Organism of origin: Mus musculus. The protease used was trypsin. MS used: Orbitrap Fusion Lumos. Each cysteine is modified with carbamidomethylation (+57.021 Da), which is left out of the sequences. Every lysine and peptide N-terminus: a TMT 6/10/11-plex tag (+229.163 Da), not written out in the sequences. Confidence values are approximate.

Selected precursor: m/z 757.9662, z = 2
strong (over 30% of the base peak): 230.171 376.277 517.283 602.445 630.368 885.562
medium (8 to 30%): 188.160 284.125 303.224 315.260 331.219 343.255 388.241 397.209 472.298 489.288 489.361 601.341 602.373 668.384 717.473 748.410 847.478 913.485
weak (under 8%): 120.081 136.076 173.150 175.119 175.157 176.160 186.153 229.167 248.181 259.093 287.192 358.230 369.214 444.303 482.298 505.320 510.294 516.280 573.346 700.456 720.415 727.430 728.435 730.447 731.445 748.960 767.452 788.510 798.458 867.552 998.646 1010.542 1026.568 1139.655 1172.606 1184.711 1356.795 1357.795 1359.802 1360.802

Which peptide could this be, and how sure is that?
- TGEIPADLLK [near certain, 99%]

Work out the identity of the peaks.
376.277 = y1 | 489.361 = y2 | 602.445 = y3 | 717.473 = y4 | 788.510 = y5 | 885.562 = y6 | 998.646 = y7 | 1184.711 = y9 | 331.219 = b1 | 388.241 = b2 | 517.283 = b3 | 630.368 = b4 | 798.458 = b6 | 913.485 = b7 | 1026.568 = b8 | 1139.655 = b9 | 867.552 = y6-18 | 303.224 = a1 | 489.288 = a3 | 602.373 = a4 | 748.960 = parent-18^2+ | 284.125 = int(PAD) | 397.209 = int(GEIP) | 510.294 = int(PADLL) | 230.171 = tag ion
Probably mixed in: IEEFVYEK (2+), giving 472.298 = b2 | 505.320 = y2 | 601.341 = b3 | 668.384 = y3 | 748.410 = b4 | 767.452 = y4 | 847.478 = b5 | 1010.542 = b6 | 1172.606 = y7